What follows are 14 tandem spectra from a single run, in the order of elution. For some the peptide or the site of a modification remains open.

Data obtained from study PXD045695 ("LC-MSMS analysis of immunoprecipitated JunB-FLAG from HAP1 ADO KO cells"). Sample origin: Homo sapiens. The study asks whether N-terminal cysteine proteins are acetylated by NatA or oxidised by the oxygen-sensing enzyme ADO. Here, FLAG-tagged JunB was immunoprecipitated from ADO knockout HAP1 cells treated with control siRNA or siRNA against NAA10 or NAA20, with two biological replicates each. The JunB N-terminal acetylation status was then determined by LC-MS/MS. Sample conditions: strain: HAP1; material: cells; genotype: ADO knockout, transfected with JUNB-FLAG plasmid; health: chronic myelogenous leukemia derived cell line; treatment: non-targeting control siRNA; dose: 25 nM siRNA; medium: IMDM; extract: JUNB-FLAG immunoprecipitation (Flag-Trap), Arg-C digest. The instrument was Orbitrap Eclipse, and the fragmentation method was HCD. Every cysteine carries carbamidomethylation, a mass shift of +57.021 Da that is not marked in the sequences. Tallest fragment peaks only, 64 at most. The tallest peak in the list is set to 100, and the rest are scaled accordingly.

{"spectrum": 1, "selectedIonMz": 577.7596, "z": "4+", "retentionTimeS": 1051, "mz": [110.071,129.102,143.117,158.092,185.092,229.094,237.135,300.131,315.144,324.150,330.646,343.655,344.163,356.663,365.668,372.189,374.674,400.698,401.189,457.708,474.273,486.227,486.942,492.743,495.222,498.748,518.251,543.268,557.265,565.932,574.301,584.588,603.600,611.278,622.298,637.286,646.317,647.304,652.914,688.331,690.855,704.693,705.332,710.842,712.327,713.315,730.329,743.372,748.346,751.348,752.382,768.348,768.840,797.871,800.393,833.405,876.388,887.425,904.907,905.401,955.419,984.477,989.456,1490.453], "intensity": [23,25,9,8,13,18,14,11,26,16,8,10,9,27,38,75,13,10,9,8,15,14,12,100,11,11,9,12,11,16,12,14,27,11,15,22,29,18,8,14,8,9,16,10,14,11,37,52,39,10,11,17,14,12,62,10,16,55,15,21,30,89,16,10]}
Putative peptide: NNAVTGSEDAHTDYKSSNQNR
ID confidence: 90%
Matched peaks:
705.332	y6
498.748	y8++ +YK
710.842	y12++
768.348	y13++ +D
876.388	y15++ +SE
584.588	y15+++
904.907	y16++ +G
603.600	y16+++
955.419	y17++ +T
637.286	y17+++
229.094	b2 +NN
300.131	b3 +A
557.265	b6 +VTG
158.092	y1-NH3
344.163	y6-H2O++
110.071	H immonium
905.401	y16++ iso1

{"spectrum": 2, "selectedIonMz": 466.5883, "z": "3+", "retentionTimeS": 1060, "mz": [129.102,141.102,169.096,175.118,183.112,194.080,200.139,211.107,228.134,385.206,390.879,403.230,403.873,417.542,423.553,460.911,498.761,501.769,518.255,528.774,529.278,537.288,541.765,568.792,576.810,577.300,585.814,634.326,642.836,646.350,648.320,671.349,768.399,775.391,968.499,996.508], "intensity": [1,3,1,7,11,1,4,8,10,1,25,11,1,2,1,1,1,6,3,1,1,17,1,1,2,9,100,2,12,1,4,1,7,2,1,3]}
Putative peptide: LNPAAREKDVER
ID confidence: 99%
Matched peaks:
175.118	y1 +R
403.230	y3 +VE
518.255	y4 +D
646.350	y5 +K
775.391	y6 +E
501.769	y8++ +AR
537.288	y9++ +A
585.814	y10++ +P
390.879	y10+++
642.836	y11++ +N
228.134	b2 +LN
528.774	y9-NH3++
576.810	y10-H2O++
577.300	y10-NH3++
634.326	y11-NH3++
211.107	b2-NH3
200.139	a2
460.911	parent-NH3+++
141.102	int. PA-CO
169.096	int. PA
529.278	y9-NH3++ iso1

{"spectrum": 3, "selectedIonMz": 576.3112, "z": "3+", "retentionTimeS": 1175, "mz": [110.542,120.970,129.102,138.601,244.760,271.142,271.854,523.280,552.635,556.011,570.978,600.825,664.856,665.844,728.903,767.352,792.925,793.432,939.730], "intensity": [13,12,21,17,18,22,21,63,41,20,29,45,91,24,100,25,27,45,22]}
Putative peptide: AAQKQLEREQEQLR
ID confidence: 90%
Matched peaks:
600.825	y9++
664.856	y10++ +Q
728.903	y11++ +K
792.925	y12++ +Q
552.635	y13+++ +A
271.142	b3 +AAQ
793.432	y12++ iso1

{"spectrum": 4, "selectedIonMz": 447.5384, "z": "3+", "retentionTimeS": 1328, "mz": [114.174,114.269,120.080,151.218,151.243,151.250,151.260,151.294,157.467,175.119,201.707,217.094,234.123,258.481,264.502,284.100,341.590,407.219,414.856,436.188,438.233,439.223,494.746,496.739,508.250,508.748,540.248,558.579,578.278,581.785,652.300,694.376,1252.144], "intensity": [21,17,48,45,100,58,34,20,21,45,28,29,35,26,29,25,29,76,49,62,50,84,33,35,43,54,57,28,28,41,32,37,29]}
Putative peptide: NFSDLRNGM(ox)DR
ID confidence: 90%
Matched peaks:
175.119	y1 +R
439.223	y7++
496.739	y8++ +D
540.248	y9++ +S
407.219	y7-CH4SO++
508.250	y9-CH4SO++
234.123	a2
120.080	F immonium
508.748	y9-CH4SO++ iso1

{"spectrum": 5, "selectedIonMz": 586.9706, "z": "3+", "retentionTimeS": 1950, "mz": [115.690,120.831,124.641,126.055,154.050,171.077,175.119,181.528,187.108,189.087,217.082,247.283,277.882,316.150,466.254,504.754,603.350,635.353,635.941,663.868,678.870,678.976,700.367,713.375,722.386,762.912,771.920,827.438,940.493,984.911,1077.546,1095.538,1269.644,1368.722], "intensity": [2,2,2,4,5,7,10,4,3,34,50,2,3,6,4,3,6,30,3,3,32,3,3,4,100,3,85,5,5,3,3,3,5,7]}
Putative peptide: SEVSSPIQRGDVTIDR
ID confidence: 90%
Matched peaks:
175.119	y1 +R
603.350	y5
466.254	y8++ +RGD
635.353	y11++ +PIQ
678.870	y12++ +S
722.386	y13++ +S
771.920	y14++ +V
217.082	b2 +SE
316.150	b3 +V
700.367	y6-H2O
713.375	y13-H2O++
762.912	y14-H2O++
827.438	y15-H2O++
189.087	a2
187.108	int. VS

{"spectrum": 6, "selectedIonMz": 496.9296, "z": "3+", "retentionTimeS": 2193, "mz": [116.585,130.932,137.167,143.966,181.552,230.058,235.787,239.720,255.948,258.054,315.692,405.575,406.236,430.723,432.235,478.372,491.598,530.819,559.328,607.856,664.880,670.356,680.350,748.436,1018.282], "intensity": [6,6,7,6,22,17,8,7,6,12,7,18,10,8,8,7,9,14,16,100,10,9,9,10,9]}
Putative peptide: CNPGYGLLVRPSR
ID confidence: 90%
Matched peaks:
530.819	y9++
559.328	y10++ +G
607.856	y11++ +P
664.880	y12++ +N
258.054	b2-NH3

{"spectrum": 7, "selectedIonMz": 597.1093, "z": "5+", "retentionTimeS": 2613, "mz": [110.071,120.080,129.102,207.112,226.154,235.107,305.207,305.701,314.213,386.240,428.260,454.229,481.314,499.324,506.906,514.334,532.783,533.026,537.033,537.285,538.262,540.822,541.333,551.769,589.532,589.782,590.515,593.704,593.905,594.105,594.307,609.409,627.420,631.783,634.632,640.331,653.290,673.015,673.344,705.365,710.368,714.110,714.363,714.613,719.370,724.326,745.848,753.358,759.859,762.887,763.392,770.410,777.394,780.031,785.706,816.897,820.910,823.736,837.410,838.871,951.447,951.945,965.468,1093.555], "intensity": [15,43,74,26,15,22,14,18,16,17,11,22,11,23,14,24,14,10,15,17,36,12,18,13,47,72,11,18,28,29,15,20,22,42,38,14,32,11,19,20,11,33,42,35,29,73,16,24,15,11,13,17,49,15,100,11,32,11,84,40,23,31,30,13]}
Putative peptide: KPEAQLPAVYPFAAAMYQNELFNLQK
ID confidence: 60%
Matched peaks:
714.363	y11++
820.910	y14++ +AAA
226.154	b2 +KP
129.102	y1-H2O
640.331	y10-NH3++
593.704	parent-NH3^5
120.080	F immonium
593.905	parent-NH3^5 iso1
594.105	parent-NH3^5 iso2
594.307	parent-NH3^5 iso3

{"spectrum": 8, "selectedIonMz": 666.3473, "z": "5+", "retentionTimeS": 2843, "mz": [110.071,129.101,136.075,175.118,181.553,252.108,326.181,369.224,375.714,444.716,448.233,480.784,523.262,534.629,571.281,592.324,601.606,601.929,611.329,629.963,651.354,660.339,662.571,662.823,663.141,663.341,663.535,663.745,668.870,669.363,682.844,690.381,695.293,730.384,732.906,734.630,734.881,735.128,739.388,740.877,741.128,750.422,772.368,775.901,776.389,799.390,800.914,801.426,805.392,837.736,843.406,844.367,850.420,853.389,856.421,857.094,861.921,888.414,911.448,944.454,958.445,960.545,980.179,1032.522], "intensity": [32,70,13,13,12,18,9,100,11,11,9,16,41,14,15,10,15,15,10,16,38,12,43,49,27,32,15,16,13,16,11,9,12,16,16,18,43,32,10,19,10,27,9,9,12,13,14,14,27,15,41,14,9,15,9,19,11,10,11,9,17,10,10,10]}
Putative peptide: KTYPTVKICNYEGPAKIEVDLVTHSDPPR
ID confidence: 90%
Matched peaks:
175.118	y1 +R
369.224	y3 +PP
571.281	y5 +SD
682.844	y12++
739.388	y13++ +I
690.381	b6
861.921	b15++
730.384	y13-H2O++
110.071	H immonium
136.075	Y immonium

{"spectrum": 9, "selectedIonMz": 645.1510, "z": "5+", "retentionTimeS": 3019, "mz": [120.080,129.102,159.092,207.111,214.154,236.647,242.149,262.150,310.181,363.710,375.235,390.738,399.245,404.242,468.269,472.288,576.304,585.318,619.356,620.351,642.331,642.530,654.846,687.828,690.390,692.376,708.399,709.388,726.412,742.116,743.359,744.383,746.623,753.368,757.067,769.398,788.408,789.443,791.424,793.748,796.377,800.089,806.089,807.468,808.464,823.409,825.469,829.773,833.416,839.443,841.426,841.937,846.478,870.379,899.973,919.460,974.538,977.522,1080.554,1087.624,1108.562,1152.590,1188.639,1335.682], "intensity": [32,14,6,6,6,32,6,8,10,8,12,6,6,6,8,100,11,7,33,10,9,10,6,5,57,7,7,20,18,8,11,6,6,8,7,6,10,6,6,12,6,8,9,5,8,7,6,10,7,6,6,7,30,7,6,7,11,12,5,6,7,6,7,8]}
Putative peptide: QIKINEVQTDVGVDTKHQTLQGVAFPISR
ID confidence: 99%
Matched peaks:
262.150	y2 +SR
375.235	y3 +I
472.288	y4 +P
236.647	y4++
619.356	y5 +F
310.181	y5++
690.390	y6 +A
846.478	y8 +GV
974.538	y9 +Q
1087.624	y10 +L
977.522	y18++
757.067	y21+++ +TDV
242.149	b2 +QI
726.412	b6
363.710	b6++
708.399	b6-H2O
709.388	b6-NH3
807.468	b7-H2O
404.242	b7-H2O++
468.269	b8-H2O++
1152.590	b10-NH3
576.304	b10-H2O++
654.846	b12-NH3++
214.154	a2
120.080	F immonium

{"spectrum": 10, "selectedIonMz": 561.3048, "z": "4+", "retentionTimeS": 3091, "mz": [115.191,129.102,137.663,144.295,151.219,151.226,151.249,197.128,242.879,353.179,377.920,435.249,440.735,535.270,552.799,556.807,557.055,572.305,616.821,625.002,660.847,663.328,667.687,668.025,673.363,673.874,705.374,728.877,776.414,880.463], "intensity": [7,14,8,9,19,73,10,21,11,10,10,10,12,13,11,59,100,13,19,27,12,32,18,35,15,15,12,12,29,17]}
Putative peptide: QLQERLELAEQKLQQTMR
ID confidence: 90%
Matched peaks:
535.270	y4
663.328	y5 +Q
776.414	y6 +L
616.821	y10++
673.363	y11++ +L
625.002	y15+++
667.687	y16+++ +Q
705.374	y17+++ +L
572.305	y9-H2O++
728.877	y12-H2O++
353.179	b3-NH3
880.463	b7-NH3
440.735	b7-NH3++
660.847	b11-H2O++
556.807	parent-H2O++++
557.055	parent-NH3++++
668.025	y16+++ iso1

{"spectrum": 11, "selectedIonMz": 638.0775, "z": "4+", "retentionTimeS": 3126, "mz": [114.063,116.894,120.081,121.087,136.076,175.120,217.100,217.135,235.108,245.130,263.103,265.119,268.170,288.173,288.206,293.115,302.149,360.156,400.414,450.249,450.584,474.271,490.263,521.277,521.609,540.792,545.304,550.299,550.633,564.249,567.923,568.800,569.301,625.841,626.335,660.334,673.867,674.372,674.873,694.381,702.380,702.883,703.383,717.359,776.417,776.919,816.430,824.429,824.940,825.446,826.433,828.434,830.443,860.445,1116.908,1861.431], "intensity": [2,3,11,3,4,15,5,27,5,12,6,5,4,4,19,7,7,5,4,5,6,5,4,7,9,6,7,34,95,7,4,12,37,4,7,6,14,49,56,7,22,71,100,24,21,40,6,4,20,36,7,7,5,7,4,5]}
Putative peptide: YEIKMTKMYKGFQALGDAADIR
ID confidence: 90%
Matched peaks:
175.120	y1 +R
288.206	y2 +I
474.271	y4 +AD
545.304	y5 +A
660.334	y6 +D
717.359	y7 +G
830.443	y8 +L
293.115	b2 +YE
860.445	b14++
265.119	a2
120.081	F immonium
136.076	Y immonium

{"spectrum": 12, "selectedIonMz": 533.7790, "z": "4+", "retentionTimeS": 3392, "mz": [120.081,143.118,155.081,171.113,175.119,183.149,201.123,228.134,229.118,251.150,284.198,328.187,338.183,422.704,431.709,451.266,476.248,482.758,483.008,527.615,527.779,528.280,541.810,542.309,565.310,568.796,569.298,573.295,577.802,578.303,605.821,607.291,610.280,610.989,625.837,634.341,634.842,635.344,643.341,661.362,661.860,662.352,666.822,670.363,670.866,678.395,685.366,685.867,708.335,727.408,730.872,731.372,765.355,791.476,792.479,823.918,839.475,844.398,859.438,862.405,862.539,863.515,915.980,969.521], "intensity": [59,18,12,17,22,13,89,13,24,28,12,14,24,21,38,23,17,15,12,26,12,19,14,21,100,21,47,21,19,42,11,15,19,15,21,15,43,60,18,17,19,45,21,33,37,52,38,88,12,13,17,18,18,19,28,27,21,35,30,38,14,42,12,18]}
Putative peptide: FGPLASVKIMWPRTDEER
ID confidence: 99%
Matched peaks:
175.119	y1 +R
610.280	y9++
666.822	y10++ +I
730.872	y11++ +K
823.918	y13++ +SV
859.438	y14++ +A
915.980	y15++ +L
610.989	y15+++
643.341	y16+++ +P
482.758	y16++++
662.352	y17+++ +G
120.081	F immonium
483.008	y16++++ iso1
731.372	y11++ iso1
Another precursor seems to contribute: AVLVDLEPGTMDSVR [z=3] - b2 171.113, b3 284.198, y4 476.248, y5 607.291, y6 708.335, y7 765.355, y8 862.405

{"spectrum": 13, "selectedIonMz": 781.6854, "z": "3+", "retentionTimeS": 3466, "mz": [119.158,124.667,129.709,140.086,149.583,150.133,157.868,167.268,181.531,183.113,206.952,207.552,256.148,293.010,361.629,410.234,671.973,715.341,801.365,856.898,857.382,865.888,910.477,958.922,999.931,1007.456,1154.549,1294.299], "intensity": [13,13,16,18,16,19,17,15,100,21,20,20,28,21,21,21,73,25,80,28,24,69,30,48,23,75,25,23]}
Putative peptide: LSEPWEGDFQEDHNANLWR
ID confidence: 90%
Matched peaks:
910.477	y7
1154.549	y9 +ED
715.341	y11++ +FQ
801.365	y13++ +GD
865.888	y14++ +E
958.922	y15++ +W
1007.456	y16++ +P
671.973	y16+++
857.382	y14-NH3++
183.113	b2-H2O

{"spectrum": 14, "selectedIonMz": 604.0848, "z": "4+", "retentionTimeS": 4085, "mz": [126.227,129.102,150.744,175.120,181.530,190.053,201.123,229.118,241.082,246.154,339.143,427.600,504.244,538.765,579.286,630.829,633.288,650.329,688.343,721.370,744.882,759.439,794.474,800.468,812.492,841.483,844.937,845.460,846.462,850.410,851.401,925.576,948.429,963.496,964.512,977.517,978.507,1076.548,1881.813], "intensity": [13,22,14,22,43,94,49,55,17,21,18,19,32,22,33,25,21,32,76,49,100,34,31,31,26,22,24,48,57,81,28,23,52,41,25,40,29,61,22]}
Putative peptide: KLLEIQSLLDAIKSEVEAEER
ID confidence: 99%
Matched peaks:
175.120	y1 +R
504.244	y4 +AEE
633.288	y5 +E
948.429	y8 +SEV
538.765	y9++ +K
630.829	y11++ +AI
688.343	y12++ +D
744.882	y13++ +L
844.937	y15++ +SL
812.492	b7
925.576	b8 +L
841.483	b15++
794.474	b7-H2O